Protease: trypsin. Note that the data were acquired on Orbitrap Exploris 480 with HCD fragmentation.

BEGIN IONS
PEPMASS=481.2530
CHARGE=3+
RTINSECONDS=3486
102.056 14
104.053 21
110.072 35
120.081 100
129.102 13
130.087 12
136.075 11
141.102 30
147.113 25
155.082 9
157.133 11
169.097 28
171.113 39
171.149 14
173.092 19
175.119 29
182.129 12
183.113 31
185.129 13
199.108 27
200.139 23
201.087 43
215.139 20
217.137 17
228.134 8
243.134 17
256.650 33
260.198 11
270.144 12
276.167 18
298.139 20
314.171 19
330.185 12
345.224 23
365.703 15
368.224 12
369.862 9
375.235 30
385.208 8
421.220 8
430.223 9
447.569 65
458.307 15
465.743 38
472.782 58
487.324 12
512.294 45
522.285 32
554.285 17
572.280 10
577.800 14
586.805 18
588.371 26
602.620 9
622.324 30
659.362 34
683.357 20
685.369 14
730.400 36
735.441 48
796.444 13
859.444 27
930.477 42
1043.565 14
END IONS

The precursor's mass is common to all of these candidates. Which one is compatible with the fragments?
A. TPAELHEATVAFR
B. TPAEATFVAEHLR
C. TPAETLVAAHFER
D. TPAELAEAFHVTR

Answer: D

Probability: 0.99
Ion assignments: 175.119 (y1) | 276.167 (y2) | 375.235 (y3) | 512.294 (y4) | 256.650 (y4 2+) | 659.362 (y5) | 330.185 (y5 2+) | 730.400 (y6) | 365.703 (y6 2+) | 859.444 (y7) | 430.223 (y7 2+) | 930.477 (y8) | 465.743 (y8 2+) | 1043.565 (y9) | 522.285 (y9 2+) | 586.805 (y10 2+) | 622.324 (y11 2+) | 447.569 (y12 3+) | 199.108 (b2) | 270.144 (b3) | 421.220 (y7-H2O 2+) | 577.800 (y10-H2O 2+) | 171.113 (a2) | 141.102 (internal PA-CO) | 157.133 (internal LA-CO) | 169.097 (internal PA) | 173.092 (internal AE-CO) | 185.129 (internal LA) | 201.087 (internal AE) | 215.139 (internal EL-CO) | 243.134 (internal EL) | 298.139 (internal PAE) | 314.171 (internal AEL) | 385.208 (internal AELA) | 102.056 (imm. E) | 110.072 (imm. H) | 120.081 (imm. F)